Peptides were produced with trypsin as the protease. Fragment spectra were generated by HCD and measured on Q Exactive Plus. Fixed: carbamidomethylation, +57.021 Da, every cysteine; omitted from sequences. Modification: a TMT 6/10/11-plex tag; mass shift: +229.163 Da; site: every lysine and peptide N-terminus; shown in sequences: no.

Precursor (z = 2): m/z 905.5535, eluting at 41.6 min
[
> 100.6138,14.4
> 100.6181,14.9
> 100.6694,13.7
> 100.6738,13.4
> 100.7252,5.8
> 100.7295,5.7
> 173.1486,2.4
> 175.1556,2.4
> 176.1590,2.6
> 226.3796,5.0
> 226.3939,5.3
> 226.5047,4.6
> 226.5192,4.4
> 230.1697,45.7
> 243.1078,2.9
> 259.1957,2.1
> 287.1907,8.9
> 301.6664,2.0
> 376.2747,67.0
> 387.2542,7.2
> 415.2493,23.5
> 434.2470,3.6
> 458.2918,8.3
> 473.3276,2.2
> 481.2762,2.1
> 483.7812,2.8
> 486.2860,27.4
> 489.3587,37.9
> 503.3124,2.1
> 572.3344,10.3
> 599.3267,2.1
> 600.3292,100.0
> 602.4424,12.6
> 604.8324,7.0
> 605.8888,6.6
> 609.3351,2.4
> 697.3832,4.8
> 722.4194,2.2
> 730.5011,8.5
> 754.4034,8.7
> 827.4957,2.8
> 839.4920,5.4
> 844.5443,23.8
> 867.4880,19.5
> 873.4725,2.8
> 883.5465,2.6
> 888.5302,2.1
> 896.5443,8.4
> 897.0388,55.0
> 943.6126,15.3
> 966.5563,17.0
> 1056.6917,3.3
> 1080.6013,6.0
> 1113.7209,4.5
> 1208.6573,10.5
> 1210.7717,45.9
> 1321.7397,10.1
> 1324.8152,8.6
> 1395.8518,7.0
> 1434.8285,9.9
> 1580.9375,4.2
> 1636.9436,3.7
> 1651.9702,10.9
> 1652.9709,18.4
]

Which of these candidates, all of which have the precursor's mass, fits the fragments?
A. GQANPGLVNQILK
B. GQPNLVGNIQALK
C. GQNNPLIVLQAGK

Candidate A, GQANPGLVNQILK. Matched fragment ions of the b and y series: 24 for A, 8 for B and 7 for C.

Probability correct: 0.99
Assigned peaks:
- 230.1697: whole tag
- 243.1078: internal NQ
- 259.1957: a1
- 287.1907: b1
- 376.2747: y1
- 387.2542: a2
- 415.2493: b2
- 458.2918: a3
- 481.2762: internal PGLVN
- 486.2860: b3
- 489.3587: y2
- 572.3344: a4
- 600.3292: b4
- 602.4424: y3
- 605.8888: y9++
- 609.3351: internal PGLVNQ
- 697.3832: b5
- 730.5011: y4
- 754.4034: b6
- 839.4920: a7
- 844.5443: y5
- 867.4880: b7
- 896.5443: p-H2O++
- 897.0388: p-NH3++
- 943.6126: y6
- 966.5563: b8
- 1056.6917: y7
- 1080.6013: b9
- 1113.7209: y8
- 1208.6573: b10
- 1210.7717: y9
- 1321.7397: b11
- 1324.8152: y10
- 1395.8518: y11
- 1434.8285: b12